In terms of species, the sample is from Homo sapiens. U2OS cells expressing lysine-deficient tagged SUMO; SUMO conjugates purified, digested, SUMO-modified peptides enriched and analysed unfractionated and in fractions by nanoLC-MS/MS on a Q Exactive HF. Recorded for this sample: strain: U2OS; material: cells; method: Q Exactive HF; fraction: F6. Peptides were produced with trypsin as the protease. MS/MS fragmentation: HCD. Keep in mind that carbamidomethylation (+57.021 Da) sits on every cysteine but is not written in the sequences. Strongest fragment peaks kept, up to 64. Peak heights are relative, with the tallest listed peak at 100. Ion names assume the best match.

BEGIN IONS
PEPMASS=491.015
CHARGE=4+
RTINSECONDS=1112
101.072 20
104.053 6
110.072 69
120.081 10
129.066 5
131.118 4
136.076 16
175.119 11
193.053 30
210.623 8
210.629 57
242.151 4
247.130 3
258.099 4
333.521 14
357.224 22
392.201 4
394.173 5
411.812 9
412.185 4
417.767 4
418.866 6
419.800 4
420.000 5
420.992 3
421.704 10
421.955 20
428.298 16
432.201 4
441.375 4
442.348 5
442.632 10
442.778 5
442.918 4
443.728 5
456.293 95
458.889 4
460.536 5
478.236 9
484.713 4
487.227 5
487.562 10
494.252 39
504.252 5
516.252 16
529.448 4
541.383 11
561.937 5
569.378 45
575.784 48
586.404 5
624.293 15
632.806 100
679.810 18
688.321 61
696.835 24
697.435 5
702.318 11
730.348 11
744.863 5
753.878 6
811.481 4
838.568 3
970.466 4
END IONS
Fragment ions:
632.81,y11^2+
456.29,b4
688.32,y12-17^2+
575.78,y10^2+
569.38,b5
494.25,y9^2+
696.84,y12^2+
357.22,b3
101.07,immonium Q
136.08,immonium Y
428.30,a4
624.29,y11-17^2+
175.12,y1
730.35,y7
541.38,a5
697.44,b6
443.73,y8^2+
504.25,y5
744.86,y13-17^2+
487.23,y5-17
242.15,LQ internal
811.48,b7
970.47,y9-17
Likeliest peptide: RSLVLQNYTRPEGGQSR
Estimated probability: 0.99
Chemical formula: C82H137N29O27 | Calculated mass: 1960.0239 Da | Explained intensity: 58% | Backbone bonds with an ion: 10 of 16 | Taxon: Homo sapiens | Order not shown by the fragments: R1-L3, P11-E12, G13-S16